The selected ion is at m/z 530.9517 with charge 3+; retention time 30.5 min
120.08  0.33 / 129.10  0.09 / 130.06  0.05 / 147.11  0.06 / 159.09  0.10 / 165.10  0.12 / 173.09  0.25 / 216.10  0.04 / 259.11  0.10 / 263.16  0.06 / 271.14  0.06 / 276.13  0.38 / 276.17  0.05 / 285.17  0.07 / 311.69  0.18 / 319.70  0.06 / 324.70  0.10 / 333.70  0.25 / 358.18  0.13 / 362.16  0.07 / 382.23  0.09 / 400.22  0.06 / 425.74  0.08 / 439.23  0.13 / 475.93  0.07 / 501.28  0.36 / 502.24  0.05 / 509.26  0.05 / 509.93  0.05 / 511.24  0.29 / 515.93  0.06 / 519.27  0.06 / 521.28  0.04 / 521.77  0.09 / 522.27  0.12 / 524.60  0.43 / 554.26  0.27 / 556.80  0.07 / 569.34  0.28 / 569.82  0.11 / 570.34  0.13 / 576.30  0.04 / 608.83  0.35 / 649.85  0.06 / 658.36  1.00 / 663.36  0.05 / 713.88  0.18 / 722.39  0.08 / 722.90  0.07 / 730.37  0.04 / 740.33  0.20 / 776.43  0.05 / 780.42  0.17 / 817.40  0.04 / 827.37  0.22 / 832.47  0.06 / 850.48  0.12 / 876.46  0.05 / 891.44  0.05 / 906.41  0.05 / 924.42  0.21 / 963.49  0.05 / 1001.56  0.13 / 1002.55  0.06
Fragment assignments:
658.36 → y11^2+
276.13 → b2
501.28 → y8^2+
608.83 → y10^2+
120.08 → imm(F)
1001.56 → y8
358.18 → b3-NH3
259.11 → b2-NH3
129.10 → y1-H2O
722.39 → y12^2+
556.80 → y9-NH3^2+
649.85 → y11-NH3^2+
147.11 → y1
663.36 → y5
Call: FQVSQPQISRIC[Carbamidomethyl]K 99%
Molecular formula: C69H115N21O20S
Share of listed intensity explained: 36%
Backbone bonds with an ion: 6 of 12
Order not shown by the fragments: S4-Q5, P6-I8, S9-C12
Probably co-isolated: PLRTTPPSWDYTR/3 at m/z 530.61, with y2 276.17, y3 439.23, y4 554.26, b5 569.34, y5 740.33, y6 827.37, b8 850.48, y7 924.42

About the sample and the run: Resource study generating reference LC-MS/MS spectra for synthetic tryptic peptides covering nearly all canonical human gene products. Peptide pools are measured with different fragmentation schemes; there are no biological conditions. The experiment used HCD for fragmentation. These are synthetic peptides, not a digest.